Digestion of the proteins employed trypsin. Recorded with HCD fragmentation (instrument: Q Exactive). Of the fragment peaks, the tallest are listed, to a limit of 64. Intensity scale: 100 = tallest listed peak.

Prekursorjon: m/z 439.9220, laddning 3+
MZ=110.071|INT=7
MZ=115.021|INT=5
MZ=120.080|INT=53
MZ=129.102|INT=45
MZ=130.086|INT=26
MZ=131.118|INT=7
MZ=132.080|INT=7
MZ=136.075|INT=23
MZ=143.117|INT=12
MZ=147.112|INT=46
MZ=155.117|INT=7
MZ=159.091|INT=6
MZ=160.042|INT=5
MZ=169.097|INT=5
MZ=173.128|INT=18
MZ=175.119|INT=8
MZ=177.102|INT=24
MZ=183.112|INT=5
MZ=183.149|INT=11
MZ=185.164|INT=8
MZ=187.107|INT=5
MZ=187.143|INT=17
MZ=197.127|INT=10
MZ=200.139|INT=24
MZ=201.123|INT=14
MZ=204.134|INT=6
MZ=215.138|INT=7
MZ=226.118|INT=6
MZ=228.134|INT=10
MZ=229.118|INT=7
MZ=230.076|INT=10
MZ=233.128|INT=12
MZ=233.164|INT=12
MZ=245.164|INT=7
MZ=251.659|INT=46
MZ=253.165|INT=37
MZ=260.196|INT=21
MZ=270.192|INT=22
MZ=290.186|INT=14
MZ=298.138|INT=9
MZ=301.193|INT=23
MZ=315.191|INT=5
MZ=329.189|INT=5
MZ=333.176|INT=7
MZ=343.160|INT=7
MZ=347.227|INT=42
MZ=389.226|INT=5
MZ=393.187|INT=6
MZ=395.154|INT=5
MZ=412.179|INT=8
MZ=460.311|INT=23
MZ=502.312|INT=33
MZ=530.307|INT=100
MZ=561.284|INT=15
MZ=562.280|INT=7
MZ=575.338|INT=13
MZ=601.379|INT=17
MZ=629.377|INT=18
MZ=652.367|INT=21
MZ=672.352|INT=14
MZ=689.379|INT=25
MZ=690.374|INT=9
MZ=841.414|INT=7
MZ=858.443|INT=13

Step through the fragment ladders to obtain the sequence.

Precursor: m/z 439.9220; charge: 3+; neutral mass: 1316.744 Da.

The y series is read from the C-terminus and starts from water plus a proton (19.018):
y1 147.112: +128.094 = K
y2 260.196: +113.084 = L/I
y3 347.227: +87.031 = S
y4 460.311: +113.084 = L/I
y5 575.338: +115.027 = D
y6 689.379: +114.041 = N
Gap between the last y ion and the whole peptide (MH+): 628.37 = an unassigned stretch

b ions read from the N-terminal end; the starting point is a proton (1.007):
b2 270.192: +269.185 = possibly L/I + R (order not shown)
b4 530.307: +260.115 = possibly L/I + M(+15.99), or P + Y (order not shown)
b5 629.377: +99.070 = V
b7 858.443: +229.066 = possibly D + N (order not shown)

Sequence with mass gaps: <269.185><260.115>VNDLSLK. Each L may be isoleucine.

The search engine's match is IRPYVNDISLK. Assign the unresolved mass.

269.185 Da is IR, whose residues add up to 269.185.
260.115 Da is PY, whose residues add up to 260.116.
Peptide mass: 1316.745 Da (calculated).

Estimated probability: 99%
Matched peaks:
y1-H2O 129.10
y1-NH3 130.09
immonium Y 136.08
y1 147.11
int IS-CO 173.13
b3-H2O++ 175.12
int IS-H2O 183.11
int IS 201.12
int DI 229.12
int ND 230.08
b2-NH3 253.17
y2 260.20
b2 270.19
b5++ 315.19
int NDI 343.16
y3 347.23
y4 460.31
a4 502.31
b4 530.31
y5 575.34
a5 601.38
b5 629.38
y6-NH3 672.35
y6 689.38
b7-NH3 841.41
b7 858.44